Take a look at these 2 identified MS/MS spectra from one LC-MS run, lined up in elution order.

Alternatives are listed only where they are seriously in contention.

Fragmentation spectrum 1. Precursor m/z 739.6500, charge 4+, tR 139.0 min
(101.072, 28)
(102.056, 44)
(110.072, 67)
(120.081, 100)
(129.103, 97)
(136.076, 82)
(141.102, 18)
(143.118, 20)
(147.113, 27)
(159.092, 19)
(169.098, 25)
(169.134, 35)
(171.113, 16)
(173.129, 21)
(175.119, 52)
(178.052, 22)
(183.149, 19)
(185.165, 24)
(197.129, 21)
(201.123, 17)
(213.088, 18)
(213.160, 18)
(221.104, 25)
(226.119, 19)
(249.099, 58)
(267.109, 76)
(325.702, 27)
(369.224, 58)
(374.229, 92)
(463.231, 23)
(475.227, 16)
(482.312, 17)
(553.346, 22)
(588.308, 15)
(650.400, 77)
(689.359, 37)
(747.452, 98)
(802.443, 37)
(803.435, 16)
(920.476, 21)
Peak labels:
175.119	y(1)
369.224	y(3)
482.312	y(4)
553.346	y(5)
650.400	y(6)
325.702	y(6) 2+
747.452	y(7)
374.229	y(7) 2+
267.109	b(2)
463.231	b(4)
249.099	b(2)-H2O
102.056	a(1)
141.102	int PA-CO
169.098	int PA
169.134	int PV-CO
197.129	int PV
101.072	imm Q
110.072	imm H
Proposed sequence: EHPVPLLPIRQTLPEDNEEPPALPPR via the M+1 peak
Certainty: 90%
Next best: nothing close
Theoretical neutral mass: 2953.5662 Da
Bond coverage: 8 of 25
Species: Homo sapiens

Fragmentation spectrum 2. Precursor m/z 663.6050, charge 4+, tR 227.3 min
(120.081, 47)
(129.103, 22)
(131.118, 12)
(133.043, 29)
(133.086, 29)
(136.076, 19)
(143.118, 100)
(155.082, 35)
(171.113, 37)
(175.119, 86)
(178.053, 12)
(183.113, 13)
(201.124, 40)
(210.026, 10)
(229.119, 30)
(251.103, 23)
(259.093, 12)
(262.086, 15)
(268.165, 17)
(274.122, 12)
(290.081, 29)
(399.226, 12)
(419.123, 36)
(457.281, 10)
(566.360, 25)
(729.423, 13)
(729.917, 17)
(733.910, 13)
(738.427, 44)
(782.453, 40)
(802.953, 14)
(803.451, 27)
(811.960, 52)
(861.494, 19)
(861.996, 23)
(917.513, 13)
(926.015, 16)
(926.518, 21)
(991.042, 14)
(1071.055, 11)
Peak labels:
175.119	y(1)
566.360	y(9) 2+
738.427	y(13) 2+
811.960	y(14) 2+
861.494	y(15) 2+
926.015	y(16) 2+
171.113	b(2)
399.226	b(4)
729.423	y(13)-H2O 2+
729.917	y(13)-NH3 2+
802.953	y(14)-H2O 2+
803.451	y(14)-NH3 2+
143.118	a(2)
201.124	int LD-CO
229.119	int LD
259.093	int EE
262.086	int C[Carbamidomethyl]E-CO
274.122	int LC[Carbamidomethyl]
290.081	int C[Carbamidomethyl]E
419.123	int C[Carbamidomethyl]EE
120.081	imm F
133.043	imm C(cam)
136.076	imm Y
861.996	y(15) 2+ iso1
926.518	y(16) 2+ iso1
Proposed sequence: GLLDLC[Carbamidomethyl]EEVFGTADLYRVLGVRR
Certainty: 90%
Next best: nothing close
Theoretical neutral mass: 2650.3901 Da
Bond coverage: 8 of 22
Species: Homo sapiens

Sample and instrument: Sample species: Homo sapiens. Primary human peripheral blood mononuclear cells were activated inflammatorily, and some were further treated with dexamethasone to study proteome changes caused by inflammation and counter-regulation by the drug. This dataset holds the cytoplasmic protein fractions of stimulated cells from three donors, each measured in several parts with duplicate injections. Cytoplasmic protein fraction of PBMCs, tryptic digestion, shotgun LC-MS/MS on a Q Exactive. Conditions of this sample: material: peripheral blood mononuclear cells; treatment: inflammatory stimulation; extract: cytoplasmic protein fraction; method: Q Exactive, shotgun LC-MS/MS. Digestion of the proteins employed trypsin. Fragmentation was done with HCD.